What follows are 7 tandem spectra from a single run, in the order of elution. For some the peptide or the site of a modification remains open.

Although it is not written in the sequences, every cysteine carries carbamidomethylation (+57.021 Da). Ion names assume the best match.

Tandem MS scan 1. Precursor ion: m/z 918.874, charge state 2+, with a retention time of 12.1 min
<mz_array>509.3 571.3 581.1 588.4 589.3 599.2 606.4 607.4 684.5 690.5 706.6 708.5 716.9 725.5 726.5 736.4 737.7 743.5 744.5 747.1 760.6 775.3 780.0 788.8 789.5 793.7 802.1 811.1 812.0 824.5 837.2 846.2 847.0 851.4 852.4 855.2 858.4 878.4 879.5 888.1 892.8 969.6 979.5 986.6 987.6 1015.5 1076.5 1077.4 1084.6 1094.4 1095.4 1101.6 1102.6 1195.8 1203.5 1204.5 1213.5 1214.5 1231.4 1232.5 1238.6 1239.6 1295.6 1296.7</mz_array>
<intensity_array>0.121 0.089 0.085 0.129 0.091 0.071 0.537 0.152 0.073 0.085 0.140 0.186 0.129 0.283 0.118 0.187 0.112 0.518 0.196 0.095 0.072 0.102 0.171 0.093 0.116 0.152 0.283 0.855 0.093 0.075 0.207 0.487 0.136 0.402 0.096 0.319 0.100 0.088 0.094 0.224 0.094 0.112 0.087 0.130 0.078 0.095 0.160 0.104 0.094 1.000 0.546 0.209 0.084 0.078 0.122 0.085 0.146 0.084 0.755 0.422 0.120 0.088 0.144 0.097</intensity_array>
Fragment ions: -
Possible peptides: unknown

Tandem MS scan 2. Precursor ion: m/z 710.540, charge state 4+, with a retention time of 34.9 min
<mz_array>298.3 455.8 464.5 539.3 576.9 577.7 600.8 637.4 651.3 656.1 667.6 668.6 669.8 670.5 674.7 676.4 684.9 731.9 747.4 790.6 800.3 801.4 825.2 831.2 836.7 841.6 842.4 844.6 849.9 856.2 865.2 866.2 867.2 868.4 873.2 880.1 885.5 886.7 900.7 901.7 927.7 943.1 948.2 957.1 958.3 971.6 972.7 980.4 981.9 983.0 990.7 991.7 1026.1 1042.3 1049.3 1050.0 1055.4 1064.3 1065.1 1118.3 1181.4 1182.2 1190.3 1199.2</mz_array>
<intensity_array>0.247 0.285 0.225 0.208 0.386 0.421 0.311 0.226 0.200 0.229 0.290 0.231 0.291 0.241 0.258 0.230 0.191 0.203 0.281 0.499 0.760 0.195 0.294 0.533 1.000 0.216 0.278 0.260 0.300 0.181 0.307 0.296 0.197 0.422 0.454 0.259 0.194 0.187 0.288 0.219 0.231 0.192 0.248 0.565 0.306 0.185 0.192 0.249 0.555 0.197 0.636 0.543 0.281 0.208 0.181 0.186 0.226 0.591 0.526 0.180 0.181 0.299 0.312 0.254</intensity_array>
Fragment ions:
y4: 539.3
y5 +H: 676.4
y6 +N: 790.6
y7(2+) +H: 464.5
y16(2+): 990.7
y17(2+) +F: 1064.3
y20(2+) +GNV: 1199.2
b14(2+): 865.2
b15(2+) +A: 900.7
b16(2+) +L: 957.1
b7-H2O or y21(3+): 842.4
Possible peptides: {"WQQGNVFSCSVMHEALHNHYTQK plus a calcium ion in place of two protons (+37.947 Da), site not determined": 0.90}

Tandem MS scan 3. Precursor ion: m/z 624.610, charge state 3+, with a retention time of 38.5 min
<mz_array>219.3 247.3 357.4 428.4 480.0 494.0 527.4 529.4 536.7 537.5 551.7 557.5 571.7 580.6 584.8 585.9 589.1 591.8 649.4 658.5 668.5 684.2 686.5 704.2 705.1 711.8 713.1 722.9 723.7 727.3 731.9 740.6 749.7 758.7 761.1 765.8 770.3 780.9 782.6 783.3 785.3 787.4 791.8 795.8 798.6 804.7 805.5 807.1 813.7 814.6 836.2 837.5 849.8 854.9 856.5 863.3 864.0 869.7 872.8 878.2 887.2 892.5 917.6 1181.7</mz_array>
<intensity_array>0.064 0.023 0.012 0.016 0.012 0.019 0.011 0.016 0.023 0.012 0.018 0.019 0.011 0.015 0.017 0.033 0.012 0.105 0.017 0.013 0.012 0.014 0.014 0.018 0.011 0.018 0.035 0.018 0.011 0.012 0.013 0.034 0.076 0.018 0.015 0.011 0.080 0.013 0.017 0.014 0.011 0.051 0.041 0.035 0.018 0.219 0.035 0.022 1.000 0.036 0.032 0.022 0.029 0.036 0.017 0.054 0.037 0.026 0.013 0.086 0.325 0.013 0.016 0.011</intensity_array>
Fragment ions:
y11(2+): 591.8
y14(2+) +GAD: 713.1
y15(2+) +N: 770.3
y16(2+) +S: 813.7
y17(2+) +F: 887.2
b2 +VF: 247.3
y17-H2O(2+): 878.2
b8-NH3: 787.4
a2: 219.3
Possible peptides: {"VFSNGADLSGVTEEAPLK plus a calcium ion in place of two protons (+37.947 Da), site not determined": 0.90}

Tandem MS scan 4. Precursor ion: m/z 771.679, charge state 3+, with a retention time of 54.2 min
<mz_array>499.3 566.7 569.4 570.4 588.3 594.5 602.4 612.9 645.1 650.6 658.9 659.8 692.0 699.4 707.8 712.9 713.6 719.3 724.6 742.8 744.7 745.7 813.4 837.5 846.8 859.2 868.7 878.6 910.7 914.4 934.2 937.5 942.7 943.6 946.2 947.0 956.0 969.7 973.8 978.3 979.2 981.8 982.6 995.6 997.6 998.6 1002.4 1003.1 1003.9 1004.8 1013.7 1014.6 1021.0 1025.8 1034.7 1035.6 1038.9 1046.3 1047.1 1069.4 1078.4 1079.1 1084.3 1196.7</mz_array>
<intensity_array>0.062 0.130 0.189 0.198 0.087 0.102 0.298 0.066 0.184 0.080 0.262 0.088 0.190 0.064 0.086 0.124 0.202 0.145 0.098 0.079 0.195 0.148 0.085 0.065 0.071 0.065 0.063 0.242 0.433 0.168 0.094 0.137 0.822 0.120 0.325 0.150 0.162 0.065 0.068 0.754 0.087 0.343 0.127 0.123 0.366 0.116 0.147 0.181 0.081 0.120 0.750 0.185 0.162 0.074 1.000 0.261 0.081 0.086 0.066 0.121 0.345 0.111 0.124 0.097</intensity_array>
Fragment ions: -
Possible peptides: none found

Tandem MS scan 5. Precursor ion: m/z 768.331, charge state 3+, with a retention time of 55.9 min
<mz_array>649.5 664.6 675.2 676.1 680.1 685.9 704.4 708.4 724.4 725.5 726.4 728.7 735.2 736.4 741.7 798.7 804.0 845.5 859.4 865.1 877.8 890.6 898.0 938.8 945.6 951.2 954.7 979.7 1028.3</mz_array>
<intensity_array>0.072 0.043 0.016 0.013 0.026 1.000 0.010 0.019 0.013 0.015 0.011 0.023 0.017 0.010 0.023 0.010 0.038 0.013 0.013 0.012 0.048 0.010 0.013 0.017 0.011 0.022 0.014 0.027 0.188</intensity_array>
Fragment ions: -
Possible peptides: no reliable match

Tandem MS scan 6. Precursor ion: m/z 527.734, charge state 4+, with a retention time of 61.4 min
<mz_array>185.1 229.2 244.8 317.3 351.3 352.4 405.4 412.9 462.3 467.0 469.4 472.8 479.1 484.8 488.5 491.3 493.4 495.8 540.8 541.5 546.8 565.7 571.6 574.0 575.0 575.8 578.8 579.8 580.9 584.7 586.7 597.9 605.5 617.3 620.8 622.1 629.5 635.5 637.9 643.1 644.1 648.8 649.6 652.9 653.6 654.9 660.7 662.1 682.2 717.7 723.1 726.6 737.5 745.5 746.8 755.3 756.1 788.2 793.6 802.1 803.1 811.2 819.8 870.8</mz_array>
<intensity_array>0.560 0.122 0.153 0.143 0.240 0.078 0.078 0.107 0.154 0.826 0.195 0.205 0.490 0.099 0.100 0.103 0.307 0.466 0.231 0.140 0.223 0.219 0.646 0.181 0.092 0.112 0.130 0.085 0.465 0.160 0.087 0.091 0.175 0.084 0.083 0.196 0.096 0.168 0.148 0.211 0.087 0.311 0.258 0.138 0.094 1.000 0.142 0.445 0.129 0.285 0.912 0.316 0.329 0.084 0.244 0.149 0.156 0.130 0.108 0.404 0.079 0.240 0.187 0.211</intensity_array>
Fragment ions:
y3 +FGK: 351.3
y4 +H: 488.5
y5 +E: 617.3
y6 +Q: 745.5
y8(2+) +QA: 472.8
y11(2+) +LLN: 643.1
y12(2+) +E[+37.9469]: 726.6
b12-H2O(2+): 737.5
b13-H2O(2+): 802.1
y4(2+) or b2: 244.8
y3+i: 352.4
Possible peptides: {"EDLIWELLNQAQEHFGK and a calcium ion in place of two protons (+37.947 Da), position not fixed by the fragments": 0.90}

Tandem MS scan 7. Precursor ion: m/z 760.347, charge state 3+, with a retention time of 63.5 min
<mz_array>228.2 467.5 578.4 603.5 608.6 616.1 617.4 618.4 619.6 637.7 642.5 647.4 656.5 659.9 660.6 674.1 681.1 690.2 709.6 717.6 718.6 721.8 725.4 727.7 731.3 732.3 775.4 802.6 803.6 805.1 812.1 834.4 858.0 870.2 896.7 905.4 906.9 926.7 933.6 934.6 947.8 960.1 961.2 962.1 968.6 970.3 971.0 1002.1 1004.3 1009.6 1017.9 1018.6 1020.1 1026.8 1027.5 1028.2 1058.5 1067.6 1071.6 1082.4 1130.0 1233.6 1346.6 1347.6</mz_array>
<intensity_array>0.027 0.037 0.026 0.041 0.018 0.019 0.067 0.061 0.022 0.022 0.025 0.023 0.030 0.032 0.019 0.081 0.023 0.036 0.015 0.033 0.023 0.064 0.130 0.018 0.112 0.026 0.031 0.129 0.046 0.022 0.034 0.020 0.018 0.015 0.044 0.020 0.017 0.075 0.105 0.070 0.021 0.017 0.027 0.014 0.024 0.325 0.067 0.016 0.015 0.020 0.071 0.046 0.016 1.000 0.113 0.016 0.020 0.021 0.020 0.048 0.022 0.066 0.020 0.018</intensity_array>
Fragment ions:
y6: 731.3
y7 +A: 802.6
y8 +M: 933.6
y11(2+) +E[+21.9819]YI: 681.1
y13(2+) +FD: 812.1
y15(2+) +ND: 926.7
y16(2+) +S: 970.3
y17(2+) +L: 1026.8
b2 +VQ: 228.2
b10: 1233.6
b10(2+): 617.4
b11 +I: 1346.6
b11(2+): 674.1
y6+i: 732.3
y7+i: 803.6
y8+i: 934.6
b11+i: 1347.6
Possible peptides: {"VQLSNDFDEYIMAIEQTIK, carrying a sodium ion in place of a proton (+21.982 Da) at an undetermined site": 0.90}

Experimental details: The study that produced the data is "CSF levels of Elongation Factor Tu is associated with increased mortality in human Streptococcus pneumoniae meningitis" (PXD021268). The sample material stems from Homo sapiens. Conditions of this sample: material: cerebrospinal fluid; clinical group: pneumococcal meningitis; time: hospital admission, before antibiotics. Cleavage enzyme: trypsin. Data were collected with CID fragmentation on LTQ Orbitrap. Fragments were measured at unit resolution, so match them within 0.5 m/z.